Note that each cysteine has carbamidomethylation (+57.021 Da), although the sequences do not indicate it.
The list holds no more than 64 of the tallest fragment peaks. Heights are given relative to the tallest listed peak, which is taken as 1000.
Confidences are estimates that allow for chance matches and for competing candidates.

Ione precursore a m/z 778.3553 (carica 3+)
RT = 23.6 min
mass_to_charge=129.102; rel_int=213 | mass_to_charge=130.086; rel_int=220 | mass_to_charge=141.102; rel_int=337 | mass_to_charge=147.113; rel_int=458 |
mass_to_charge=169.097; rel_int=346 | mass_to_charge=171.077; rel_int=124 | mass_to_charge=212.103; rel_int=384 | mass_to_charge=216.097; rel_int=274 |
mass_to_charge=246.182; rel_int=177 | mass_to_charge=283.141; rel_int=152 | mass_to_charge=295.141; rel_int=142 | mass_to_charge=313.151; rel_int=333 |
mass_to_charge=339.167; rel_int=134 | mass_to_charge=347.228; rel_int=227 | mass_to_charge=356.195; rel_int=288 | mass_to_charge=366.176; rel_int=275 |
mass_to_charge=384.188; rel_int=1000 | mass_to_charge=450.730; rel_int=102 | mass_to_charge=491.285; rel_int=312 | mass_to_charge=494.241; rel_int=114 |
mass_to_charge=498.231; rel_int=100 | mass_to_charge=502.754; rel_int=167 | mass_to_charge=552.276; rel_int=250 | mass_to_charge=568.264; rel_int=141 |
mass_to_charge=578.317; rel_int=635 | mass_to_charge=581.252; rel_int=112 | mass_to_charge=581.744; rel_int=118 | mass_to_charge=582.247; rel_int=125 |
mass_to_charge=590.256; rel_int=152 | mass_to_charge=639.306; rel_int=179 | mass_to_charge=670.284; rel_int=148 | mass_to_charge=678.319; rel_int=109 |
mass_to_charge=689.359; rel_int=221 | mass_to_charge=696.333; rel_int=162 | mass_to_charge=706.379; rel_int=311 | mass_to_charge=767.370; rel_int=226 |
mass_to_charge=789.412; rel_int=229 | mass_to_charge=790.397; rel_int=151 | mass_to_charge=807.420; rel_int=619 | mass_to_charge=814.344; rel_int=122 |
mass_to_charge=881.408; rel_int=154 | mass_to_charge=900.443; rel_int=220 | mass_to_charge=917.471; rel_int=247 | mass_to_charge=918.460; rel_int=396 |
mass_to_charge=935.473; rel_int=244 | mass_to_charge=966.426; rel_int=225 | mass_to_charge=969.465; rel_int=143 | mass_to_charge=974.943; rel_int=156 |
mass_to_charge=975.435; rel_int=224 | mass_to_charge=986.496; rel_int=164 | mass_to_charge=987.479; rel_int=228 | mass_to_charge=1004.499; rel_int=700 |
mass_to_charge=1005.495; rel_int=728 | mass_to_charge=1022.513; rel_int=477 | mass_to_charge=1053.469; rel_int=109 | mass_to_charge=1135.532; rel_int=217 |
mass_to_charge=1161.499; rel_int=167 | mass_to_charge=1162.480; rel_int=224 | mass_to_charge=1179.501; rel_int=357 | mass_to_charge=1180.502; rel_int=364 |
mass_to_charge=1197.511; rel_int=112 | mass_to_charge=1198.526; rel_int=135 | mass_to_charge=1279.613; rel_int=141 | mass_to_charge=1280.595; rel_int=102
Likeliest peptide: unassigned

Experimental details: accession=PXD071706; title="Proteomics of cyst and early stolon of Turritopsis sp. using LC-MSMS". Proteomic comparison of mechanical injury-induced cysts and early stolons of the immortal jellyfish Turritopsis sp., focusing on extracellular signal sensing and translation initiation. Three biological replicates of each stage were analysed label-free. The sample: organism: Turritopsis sp; material: cyst; treatment: mechanical injury. Peptides were produced with trypsin as the protease. Fragmentation: HCD; instrument: LTQ Orbitrap.